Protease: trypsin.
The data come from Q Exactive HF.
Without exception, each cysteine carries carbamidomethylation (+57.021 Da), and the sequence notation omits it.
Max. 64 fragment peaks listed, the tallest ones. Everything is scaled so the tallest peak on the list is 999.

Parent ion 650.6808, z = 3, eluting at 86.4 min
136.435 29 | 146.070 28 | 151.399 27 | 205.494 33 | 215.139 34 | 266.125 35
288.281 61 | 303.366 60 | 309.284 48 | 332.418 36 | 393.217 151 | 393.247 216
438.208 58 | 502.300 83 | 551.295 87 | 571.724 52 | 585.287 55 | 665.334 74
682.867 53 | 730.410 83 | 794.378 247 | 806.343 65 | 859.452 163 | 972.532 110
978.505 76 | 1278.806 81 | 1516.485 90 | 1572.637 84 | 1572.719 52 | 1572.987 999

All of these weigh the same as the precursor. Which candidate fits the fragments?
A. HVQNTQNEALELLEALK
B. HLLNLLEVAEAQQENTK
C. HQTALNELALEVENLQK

C

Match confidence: 99%
Fragment matches:
b7	794.378
y7	859.452
y8	972.532
b5	551.295
y4	502.300
y6	730.410
b9	978.505
b6	665.334
b4	438.208
b2	266.125